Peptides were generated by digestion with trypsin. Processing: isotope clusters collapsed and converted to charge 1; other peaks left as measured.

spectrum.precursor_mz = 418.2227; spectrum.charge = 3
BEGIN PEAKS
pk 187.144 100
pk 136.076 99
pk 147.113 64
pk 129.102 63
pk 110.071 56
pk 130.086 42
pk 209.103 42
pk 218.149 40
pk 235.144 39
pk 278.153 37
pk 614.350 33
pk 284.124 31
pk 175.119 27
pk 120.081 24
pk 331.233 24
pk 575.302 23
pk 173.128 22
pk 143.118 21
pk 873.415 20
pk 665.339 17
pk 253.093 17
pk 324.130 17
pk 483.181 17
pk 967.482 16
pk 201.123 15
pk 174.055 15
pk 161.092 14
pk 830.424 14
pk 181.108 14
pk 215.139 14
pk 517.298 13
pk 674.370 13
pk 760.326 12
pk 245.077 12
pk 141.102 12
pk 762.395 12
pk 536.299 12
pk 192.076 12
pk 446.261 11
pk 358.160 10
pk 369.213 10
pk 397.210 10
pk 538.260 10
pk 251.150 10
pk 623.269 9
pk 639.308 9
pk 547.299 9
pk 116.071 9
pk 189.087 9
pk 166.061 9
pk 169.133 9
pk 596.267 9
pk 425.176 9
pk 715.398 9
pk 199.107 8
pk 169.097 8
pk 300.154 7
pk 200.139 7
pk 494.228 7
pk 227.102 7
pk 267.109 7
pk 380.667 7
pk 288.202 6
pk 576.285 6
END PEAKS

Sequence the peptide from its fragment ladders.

Given a precursor m/z of 418.2227 and a charge of 3+, the neutral mass equals 1251.646 Da.

Take water plus a proton (19.018) as the start and read the y series from the C-terminus:
y1 147.113: +128.095 = K
y2 218.149: +71.036 = A
y3 331.233: +113.084 = L/I
y4 446.261: +115.028 = D
y5 517.298: +71.037 = A
y6 614.350: +97.052 = P
y7 715.398: +101.048 = T
y8 830.424: +115.026 = D
y9 967.482: +137.058 = H
Last y ion to whole peptide (MH+): 285.17 = unidentified residues

b ions: N-terminus first, starting mass one proton (1.007):
b2 215.139: +214.132 = a gap (could be L/I + T, in either order)
b(n) 538.260: +323.121 = a gap (could be H + W, in either order)
b(n) 639.308: +101.048 = T

Across the two ladders, b 215.139 to the complement of y 967.482: 71.04 = A

Reading, N- to C-terminus: [gap 214.132]AHDTPADLAK (unresolved stretches are given as masses). I and L are not distinguished.

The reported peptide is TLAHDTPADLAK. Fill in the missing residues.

The gap of 214.132 is TL, calculated 214.132.
Total: 1251.646 Da calculated, 1251.646 Da from the precursor.

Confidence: high
Assignments:
  147.113 y1
  218.149 y2
  331.233 y3
  446.261 y4
  517.298 y5
  614.350 y6
  715.398 y7
  830.424 y8
  967.482 y9
  215.139 b2
  538.260 b5
  639.308 b6
  129.102 y1-H2O
  130.086 y1-NH3
  200.139 y2-H2O
  201.123 y2-NH3
  187.144 a2
  284.124 int. PAD
  300.154 int. ADL
  324.130 int. AHD
  397.210 int. PADL
  425.176 int. AHDT
  110.071 H immonium